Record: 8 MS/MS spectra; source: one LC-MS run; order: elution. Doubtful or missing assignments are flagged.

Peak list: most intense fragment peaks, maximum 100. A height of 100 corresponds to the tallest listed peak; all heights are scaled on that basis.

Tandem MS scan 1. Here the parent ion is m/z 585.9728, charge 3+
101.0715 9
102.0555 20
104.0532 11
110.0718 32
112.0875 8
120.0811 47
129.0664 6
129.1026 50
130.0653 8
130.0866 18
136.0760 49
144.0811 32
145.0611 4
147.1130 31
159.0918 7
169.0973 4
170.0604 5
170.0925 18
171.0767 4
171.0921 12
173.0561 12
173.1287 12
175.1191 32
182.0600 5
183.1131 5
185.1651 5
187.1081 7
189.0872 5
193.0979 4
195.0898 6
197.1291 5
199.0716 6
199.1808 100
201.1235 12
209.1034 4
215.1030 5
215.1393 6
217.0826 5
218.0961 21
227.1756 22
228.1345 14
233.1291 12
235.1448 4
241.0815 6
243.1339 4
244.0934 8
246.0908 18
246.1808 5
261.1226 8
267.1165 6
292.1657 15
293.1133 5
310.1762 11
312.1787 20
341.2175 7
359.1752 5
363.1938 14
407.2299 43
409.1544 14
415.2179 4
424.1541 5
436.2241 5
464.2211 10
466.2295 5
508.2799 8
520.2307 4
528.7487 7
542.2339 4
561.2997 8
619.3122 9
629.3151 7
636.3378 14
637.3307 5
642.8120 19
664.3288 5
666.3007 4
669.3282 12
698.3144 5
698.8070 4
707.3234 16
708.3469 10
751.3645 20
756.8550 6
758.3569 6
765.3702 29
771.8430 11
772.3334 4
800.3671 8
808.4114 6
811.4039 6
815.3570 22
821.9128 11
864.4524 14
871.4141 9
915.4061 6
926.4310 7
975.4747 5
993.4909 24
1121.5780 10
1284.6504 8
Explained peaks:
| m/z | ion |
|---|---|
| 199.1808 | a_2 |
| 129.1026 | y_1-H2O |
| 136.0760 | imm. Y |
| 407.2299 | y_3 |
| 147.1130 | y_1 |
| 765.3702 | y_12++ |
| 993.4909 | y_8 |
| 227.1756 | b_2 |
| 751.3645 | y_6 |
| 102.0555 | imm. E |
| 130.0866 | y_1-NH3 |
| 292.1657 | y_2-H2O |
| 636.3378 | y_5 |
| 864.4524 | y_7 |
| 409.1544 | internal NMY |
| 310.1762 | y_2 |
| 821.9128 | y_13++ |
| 104.0532 | imm. M |
| 1121.5780 | y_9 |
| 708.3469 | y_11++ |
| 619.3122 | y_5-NH3 |
| 101.0715 | imm. Q |
| 561.2997 | y_9++ |
| 508.2799 | y_4 |
| 1284.6504 | y_10 |
| 341.2175 | b_3 |
| 756.8550 | y_12-NH3++ |
| 975.4747 | y_8-H2O |
| 359.1752 | internal INM |
First choice: IINMYKEIDQTPYK
Est. probability: 99%

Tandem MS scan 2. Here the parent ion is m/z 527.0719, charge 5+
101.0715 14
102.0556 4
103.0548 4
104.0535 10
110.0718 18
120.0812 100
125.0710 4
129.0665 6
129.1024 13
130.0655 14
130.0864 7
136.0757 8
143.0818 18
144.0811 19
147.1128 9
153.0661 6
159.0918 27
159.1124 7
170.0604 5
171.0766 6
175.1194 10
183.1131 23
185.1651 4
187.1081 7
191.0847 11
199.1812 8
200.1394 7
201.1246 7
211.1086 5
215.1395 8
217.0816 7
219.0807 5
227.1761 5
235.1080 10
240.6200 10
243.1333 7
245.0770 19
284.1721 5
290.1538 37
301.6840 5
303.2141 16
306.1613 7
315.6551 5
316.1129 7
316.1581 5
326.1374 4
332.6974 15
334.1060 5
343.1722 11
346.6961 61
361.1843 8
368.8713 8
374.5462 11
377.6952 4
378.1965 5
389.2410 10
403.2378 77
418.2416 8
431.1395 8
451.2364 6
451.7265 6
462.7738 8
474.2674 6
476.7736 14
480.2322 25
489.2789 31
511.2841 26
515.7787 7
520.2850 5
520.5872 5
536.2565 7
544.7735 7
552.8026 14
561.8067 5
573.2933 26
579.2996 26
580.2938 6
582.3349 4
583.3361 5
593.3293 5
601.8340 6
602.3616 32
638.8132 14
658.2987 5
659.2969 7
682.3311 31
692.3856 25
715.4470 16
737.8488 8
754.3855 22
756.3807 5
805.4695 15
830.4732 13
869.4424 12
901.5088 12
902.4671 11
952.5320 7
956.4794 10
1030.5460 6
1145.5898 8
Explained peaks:
| m/z | ion |
|---|---|
| 120.0812 | imm. F |
| 403.2378 | b_7++ |
| 346.6961 | b_6++ |
| 290.1538 | b_5++ |
| 602.3616 | y_5 |
| 489.2789 | y_4 |
| 682.3311 | y_12++ |
| 573.2933 | y_10++ |
| 511.2841 | b_9-H2O++ |
| 579.2996 | b_5 |
| 692.3856 | b_6 |
| 480.2322 | b_4 |
| 245.0770 | internal DE |
| 110.0718 | imm. H |
| 303.2141 | y_2 |
| 715.4470 | y_6 |
| 805.4695 | b_7 |
| 638.8132 | y_11++ |
| 101.0715 | imm. Q |
| 476.7736 | b_8++ |
| 830.4732 | y_7 |
| 129.1024 | y_1-H2O |
| 901.5088 | y_8 |
| 191.0847 | internal SM-CO |
| 343.1722 | b_3 |
| 104.0535 | imm. M |
| 240.6200 | b_4++ |
| 235.1080 | internal FS |
| 147.1128 | y_1 |
| 737.8488 | y_13-NH3++ |
| 1145.5898 | y_10 |
| 199.1812 | internal IL-CO |
| 418.2416 | y_3 |
| 431.1395 | internal DEAD |
| 515.7787 | y_9++ |
| 217.0816 | internal DE-CO |
| 130.0864 | y_1-NH3 |
| 316.1129 | internal DEA |
| 952.5320 | b_8 |
| 1030.5460 | y_9 |
| 334.1060 | internal SMD |
| 520.2850 | b_9++ |
| 301.6840 | y_5++ |
| 561.8067 | b_10-H2O++ |
| 227.1761 | internal IL |
| 219.0807 | internal SM |
| 102.0556 | imm. E |
First choice: RADHVILFSTQSMDEADILADRK
Est. probability: 99%

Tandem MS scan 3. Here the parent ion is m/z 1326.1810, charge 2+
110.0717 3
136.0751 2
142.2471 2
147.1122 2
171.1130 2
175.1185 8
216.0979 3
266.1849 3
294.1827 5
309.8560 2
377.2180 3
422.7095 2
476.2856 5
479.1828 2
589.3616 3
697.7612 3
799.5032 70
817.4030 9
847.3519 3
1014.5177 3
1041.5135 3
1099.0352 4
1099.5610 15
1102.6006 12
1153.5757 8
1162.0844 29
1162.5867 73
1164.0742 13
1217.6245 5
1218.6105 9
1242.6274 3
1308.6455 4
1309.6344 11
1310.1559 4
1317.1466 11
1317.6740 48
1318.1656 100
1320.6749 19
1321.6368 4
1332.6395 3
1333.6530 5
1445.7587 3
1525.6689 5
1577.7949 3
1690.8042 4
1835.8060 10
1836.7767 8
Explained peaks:
| m/z | ion |
|---|---|
| 1318.1656 | precursor-NH3++ isotope |
| 1162.5867 | y_21++ isotope |
| 799.5032 | y_7 |
| 1317.6740 | precursor-NH3++ |
| 1162.0844 | y_21++ |
| 1102.6006 | y_10 |
| 1317.1466 | precursor-H2O++ |
| 1835.8060 | b_17-NH3 |
| 1218.6105 | y_22++ |
| 1153.5757 | y_21-NH3++ |
| 175.1185 | y_1 |
| 476.2856 | y_4 |
| 1217.6245 | y_11 |
| 1690.8042 | y_15 |
| 216.0979 | b_2 |
| 589.3616 | y_5 |
| 1445.7587 | y_13 |
| 1332.6395 | y_12 |
| 110.0717 | imm. H |
First choice: QSLPPVTTHNMIDDSTDPILSTIR
Est. probability: 90%

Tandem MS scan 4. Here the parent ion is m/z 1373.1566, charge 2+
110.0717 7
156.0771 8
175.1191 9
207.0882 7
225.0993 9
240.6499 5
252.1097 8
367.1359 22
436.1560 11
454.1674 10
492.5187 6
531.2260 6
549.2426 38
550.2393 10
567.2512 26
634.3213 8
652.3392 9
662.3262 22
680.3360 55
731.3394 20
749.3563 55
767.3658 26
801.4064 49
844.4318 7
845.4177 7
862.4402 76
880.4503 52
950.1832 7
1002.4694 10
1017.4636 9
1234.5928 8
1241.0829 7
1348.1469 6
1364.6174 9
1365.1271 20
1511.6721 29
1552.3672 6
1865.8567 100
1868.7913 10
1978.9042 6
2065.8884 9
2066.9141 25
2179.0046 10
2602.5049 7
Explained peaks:
| m/z | ion |
|---|---|
| 1865.8567 | y_16 |
| 862.4402 | b_8-H2O |
| 680.3360 | b_6 |
| 749.3563 | b_7-H2O |
| 880.4503 | b_8 |
| 801.4064 | y_7 |
| 549.2426 | b_5-H2O |
| 1511.6721 | y_13 |
| 767.3658 | b_7 |
| 567.2512 | b_5 |
| 662.3262 | b_6-H2O |
| 367.1359 | b_3 |
| 1365.1271 | precursor-NH3++ isotope |
| 436.1560 | b_4-H2O |
| 454.1674 | b_4 |
| 652.3392 | a_6 |
| 1017.4636 | y_9 |
| 1364.6174 | precursor-NH3++ |
| 225.0993 | a_2 |
| 175.1191 | y_1 |
| 252.1097 | internal HN |
| 1234.5928 | b_11 |
| 110.0717 | imm. H |
| 1978.9042 | y_17 |
First choice: N[Deamidated]HNSLLSLPQEPYSFSEPAQQAMR
Est. probability: 65%
Competing matches: NHN[Deamidated]SLLSLPQEPYSFSEPAQQAMR (25%)
Localization is not certain.

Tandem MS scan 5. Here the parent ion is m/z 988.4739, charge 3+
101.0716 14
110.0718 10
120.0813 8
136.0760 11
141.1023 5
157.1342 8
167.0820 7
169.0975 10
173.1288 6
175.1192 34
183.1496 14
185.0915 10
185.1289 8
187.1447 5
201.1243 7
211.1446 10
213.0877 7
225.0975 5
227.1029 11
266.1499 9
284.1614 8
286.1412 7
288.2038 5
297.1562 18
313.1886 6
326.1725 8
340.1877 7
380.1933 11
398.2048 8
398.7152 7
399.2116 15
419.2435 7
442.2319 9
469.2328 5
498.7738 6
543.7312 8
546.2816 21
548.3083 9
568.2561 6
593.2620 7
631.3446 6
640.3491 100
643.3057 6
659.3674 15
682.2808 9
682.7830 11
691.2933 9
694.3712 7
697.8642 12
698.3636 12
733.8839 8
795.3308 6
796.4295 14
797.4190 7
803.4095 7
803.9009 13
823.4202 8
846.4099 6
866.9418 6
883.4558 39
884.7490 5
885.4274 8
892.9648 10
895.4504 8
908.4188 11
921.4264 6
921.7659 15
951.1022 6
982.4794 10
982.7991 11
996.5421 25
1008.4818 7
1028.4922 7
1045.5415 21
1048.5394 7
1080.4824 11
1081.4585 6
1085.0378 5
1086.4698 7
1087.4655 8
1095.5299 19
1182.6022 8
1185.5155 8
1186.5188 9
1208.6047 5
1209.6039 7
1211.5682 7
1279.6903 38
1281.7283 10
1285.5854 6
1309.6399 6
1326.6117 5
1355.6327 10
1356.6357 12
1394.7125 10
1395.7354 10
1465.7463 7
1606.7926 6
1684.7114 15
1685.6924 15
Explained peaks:
| m/z | ion |
|---|---|
| 640.3491 | y_11++ |
| 883.4558 | y_7 |
| 1279.6903 | y_11 |
| 175.1192 | y_1 |
| 996.5421 | y_8 |
| 546.2816 | y_4 |
| 659.3674 | y_5 |
| 399.2116 | y_3 |
| 1684.7114 | b_16 |
| 796.4295 | y_6 |
| 101.0716 | imm. Q |
| 698.3636 | y_12++ isotope |
| 697.8642 | y_12++ |
| 908.4188 | b_8 |
| 982.7991 | precursor-NH3+++ |
| 982.4794 | precursor-H2O+++ |
| 110.0718 | imm. H |
| 185.0915 | internal PS |
| 1394.7125 | y_12 |
| 266.1499 | internal PSV-H2O |
| 442.2319 | y_7++ |
| 691.2933 | b_13-H2O++ |
| 548.3083 | y_9++ |
| 185.1289 | b_2 |
| 157.1342 | a_2 |
| 284.1614 | internal PSV |
| 120.0813 | imm. F |
| 167.0820 | internal PS-H2O |
| 1028.4922 | y_19++ |
| 1465.7463 | y_13 |
| 213.0877 | internal DP |
| 398.7152 | y_6++ |
| 201.1243 | internal TV |
| 286.1412 | internal DLG |
| 498.7738 | y_8++ |
| 795.3308 | b_7 |
| 173.1288 | internal TV-CO |
| 631.3446 | y_11-H2O++ |
| 313.1886 | b_3 |
| 1326.6117 | b_25++ |
| 225.0975 | internal SH |
| 1085.0378 | y_20++ |
First choice: IAQN[Deamidated]DHDLGDMSTVADPSVISHLFSHR
Est. probability: 95%

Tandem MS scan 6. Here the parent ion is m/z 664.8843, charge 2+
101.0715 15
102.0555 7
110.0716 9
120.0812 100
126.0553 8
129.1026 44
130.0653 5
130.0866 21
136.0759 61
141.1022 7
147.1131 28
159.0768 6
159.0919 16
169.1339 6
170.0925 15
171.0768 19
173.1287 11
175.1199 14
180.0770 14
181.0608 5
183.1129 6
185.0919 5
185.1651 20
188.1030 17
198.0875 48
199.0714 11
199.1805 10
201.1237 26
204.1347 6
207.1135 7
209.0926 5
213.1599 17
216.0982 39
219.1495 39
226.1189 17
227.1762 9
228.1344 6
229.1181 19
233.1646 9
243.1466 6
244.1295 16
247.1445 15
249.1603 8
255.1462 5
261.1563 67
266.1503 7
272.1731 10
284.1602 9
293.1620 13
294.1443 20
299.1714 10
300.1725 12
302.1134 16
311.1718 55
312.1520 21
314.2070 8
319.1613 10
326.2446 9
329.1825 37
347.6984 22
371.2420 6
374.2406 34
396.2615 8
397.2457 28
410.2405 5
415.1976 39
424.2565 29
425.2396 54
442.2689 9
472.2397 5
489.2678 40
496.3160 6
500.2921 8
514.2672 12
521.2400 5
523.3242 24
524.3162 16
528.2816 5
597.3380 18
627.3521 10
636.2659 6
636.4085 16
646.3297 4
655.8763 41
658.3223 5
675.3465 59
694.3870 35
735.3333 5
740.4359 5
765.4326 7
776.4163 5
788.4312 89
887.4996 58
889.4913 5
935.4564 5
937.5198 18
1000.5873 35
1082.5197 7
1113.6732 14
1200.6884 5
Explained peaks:
| m/z | ion |
|---|---|
| 788.4312 | y_6 |
| 261.1563 | y_2 |
| 675.3465 | y_5 |
| 887.4996 | y_7 |
| 311.1718 | b_3-H2O |
| 425.2396 | b_4-NH3 |
| 198.0875 | b_2-H2O |
| 129.1026 | y_1-H2O |
| 655.8763 | precursor-H2O++ |
| 489.2678 | y_4 |
| 216.0982 | b_2 |
| 415.1976 | internal LWD |
| 329.1825 | b_3 |
| 1000.5873 | y_8 |
| 374.2406 | y_3 |
| 424.2565 | b_4-H2O |
| 147.1131 | y_1 |
| 201.1237 | internal SI |
| 523.3242 | b_5-H2O |
| 312.1520 | b_3-NH3 |
| 130.0866 | y_1-NH3 |
| 185.1651 | internal LV-CO |
| 229.1181 | internal DI |
| 937.5198 | b_8-H2O |
| 213.1599 | internal LV |
| 188.1030 | a_2 |
| 244.1295 | y_2-NH3 |
| 159.0919 | imm. W |
| 636.4085 | b_6-H2O |
| 302.1134 | internal WD |
| 101.0715 | a_1 |
| 1113.6732 | y_9 |
| 300.1725 | internal LW |
| 514.2672 | internal VLWD |
| 199.0714 | b_2-NH3 |
| 173.1287 | internal SI-CO |
| 199.1805 | internal IL-CO |
| 326.2446 | internal ILV |
| 442.2689 | b_4 |
| 227.1762 | internal IL |
| 314.2070 | internal SIL |
| 228.1344 | internal IN |
| 243.1466 | y_2-H2O |
| 183.1129 | internal SI-H2O |
| 528.2816 | internal LWDI |
| 472.2397 | y_4-NH3 |
| 658.3223 | y_5-NH3 |
First choice: QSILVLWDINK
Est. probability: 99%

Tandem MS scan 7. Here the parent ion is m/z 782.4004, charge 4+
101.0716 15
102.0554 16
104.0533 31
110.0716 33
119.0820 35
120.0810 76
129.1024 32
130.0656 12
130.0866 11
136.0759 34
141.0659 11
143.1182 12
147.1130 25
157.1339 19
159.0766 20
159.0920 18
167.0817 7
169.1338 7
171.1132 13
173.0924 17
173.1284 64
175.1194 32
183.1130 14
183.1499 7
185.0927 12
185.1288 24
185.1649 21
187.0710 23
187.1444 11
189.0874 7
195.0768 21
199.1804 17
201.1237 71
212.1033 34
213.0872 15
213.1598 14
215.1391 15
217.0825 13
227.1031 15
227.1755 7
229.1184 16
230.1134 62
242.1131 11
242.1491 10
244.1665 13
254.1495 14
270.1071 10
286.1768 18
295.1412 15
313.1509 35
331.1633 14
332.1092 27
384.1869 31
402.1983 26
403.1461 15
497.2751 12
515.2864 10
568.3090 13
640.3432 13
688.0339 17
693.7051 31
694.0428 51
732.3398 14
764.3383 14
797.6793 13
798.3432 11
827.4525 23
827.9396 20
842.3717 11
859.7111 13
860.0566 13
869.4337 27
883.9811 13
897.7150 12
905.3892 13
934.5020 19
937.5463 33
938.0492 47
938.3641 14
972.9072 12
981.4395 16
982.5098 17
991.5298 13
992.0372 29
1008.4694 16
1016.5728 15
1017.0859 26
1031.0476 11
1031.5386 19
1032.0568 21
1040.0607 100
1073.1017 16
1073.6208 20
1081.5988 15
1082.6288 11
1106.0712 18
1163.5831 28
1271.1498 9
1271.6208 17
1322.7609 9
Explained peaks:
| m/z | ion |
|---|---|
| 1040.0607 | y_18++ |
| 230.1134 | b_2 |
| 694.0428 | y_18+++ isotope |
| 313.1509 | b_3-H2O |
| 212.1033 | b_2-H2O |
| 110.0716 | imm. H |
| 129.1024 | y_1-H2O |
| 693.7051 | y_18+++ |
| 104.0533 | imm. M |
| 384.1869 | b_4-H2O |
| 992.0372 | y_17++ isotope |
| 869.4337 | y_7 |
| 332.1092 | internal SED |
| 402.1983 | b_4 |
| 147.1130 | y_1 |
| 827.4525 | y_14++ |
| 934.5020 | y_16++ |
| 1031.5386 | y_18-NH3++ |
| 286.1768 | internal TAI |
| 982.5098 | y_17-H2O++ |
| 102.0554 | imm. E |
| 213.0872 | b_2-NH3 |
| 101.0716 | imm. Q |
| 403.1461 | internal ASED |
| 331.1633 | b_3 |
| 568.3090 | b_6-H2O |
| 991.5298 | y_17++ |
| 883.9811 | y_15++ |
| 640.3432 | y_5 |
| 497.2751 | b_5-H2O |
| 130.0866 | y_1-NH3 |
| 1031.0476 | y_18-H2O++ |
| 515.2864 | b_5 |
| 1271.1498 | y_22++ |
First choice: TQTAIASEDMPNTLTEAEKLLTQHENIK
Est. probability: 90%

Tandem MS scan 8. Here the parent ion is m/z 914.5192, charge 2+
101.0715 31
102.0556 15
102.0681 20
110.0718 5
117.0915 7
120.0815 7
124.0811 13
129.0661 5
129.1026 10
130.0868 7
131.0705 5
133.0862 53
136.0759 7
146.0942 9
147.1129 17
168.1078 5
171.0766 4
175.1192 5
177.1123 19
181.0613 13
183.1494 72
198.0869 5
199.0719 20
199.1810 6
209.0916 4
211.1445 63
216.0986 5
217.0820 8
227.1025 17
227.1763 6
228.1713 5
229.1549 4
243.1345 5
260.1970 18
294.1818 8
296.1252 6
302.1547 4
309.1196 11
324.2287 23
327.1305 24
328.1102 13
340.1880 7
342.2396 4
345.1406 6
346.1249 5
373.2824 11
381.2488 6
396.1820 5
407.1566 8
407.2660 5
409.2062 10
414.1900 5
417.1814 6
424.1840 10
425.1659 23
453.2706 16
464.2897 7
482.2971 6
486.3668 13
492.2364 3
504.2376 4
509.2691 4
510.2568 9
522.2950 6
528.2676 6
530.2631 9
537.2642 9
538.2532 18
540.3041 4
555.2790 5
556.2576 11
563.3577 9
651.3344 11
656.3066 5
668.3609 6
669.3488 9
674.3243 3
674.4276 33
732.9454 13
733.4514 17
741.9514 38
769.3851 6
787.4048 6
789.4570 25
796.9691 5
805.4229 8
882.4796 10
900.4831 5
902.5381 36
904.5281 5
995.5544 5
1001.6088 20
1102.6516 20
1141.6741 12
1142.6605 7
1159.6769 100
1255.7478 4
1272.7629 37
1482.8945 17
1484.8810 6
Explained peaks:
| m/z | ion |
|---|---|
| 1159.6769 | y_11 |
| 183.1494 | internal PL-CO |
| 211.1445 | internal PL |
| 741.9514 | y_14++ |
| 1272.7629 | y_12 |
| 902.5381 | y_8 |
| 674.4276 | y_6 |
| 101.0715 | imm. Q |
| 789.4570 | y_7 |
| 327.1305 | b_3-H2O |
| 425.1659 | b_4-NH3 |
| 324.2287 | internal PLL |
| 1001.6088 | y_9 |
| 1102.6516 | y_10 |
| 199.0719 | b_2-H2O |
| 538.2532 | b_5-NH3 |
| 260.1970 | y_2 |
| 147.1129 | y_1 |
| 733.4514 | y_14-H2O++ isotope |
| 1482.8945 | y_14 |
| 102.0556 | a_1 |
| 486.3668 | y_4 |
| 732.9454 | y_14-H2O++ |
| 328.1102 | b_3-NH3 |
| 1141.6741 | y_11-H2O |
| 373.2824 | y_3 |
| 651.3344 | b_6-NH3 |
| 129.1026 | y_1-H2O |
| 424.1840 | b_4-H2O |
| 537.2642 | b_5-H2O |
| 217.0820 | b_2 |
| 130.0868 | y_1-NH3 |
| 381.2488 | internal PLLG |
| 668.3609 | b_6 |
| 227.1763 | internal LL |
| 417.1814 | internal IDGM |
| 345.1406 | b_3 |
| 199.1810 | internal LL-CO |
| 482.2971 | internal PLLGT |
| 216.0986 | internal SQ |
| 198.0869 | internal SQ-H2O |
| 796.9691 | y_15-H2O++ |
| 555.2790 | b_5 |
| 302.1547 | internal GML |
First choice: ESQPLLGTVIDGMLLLK picked at isotope +1
Est. probability: 90%

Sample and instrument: In terms of species, the sample is from Homo sapiens. The protease used was trypsin. How were the ions fragmented? By HCD.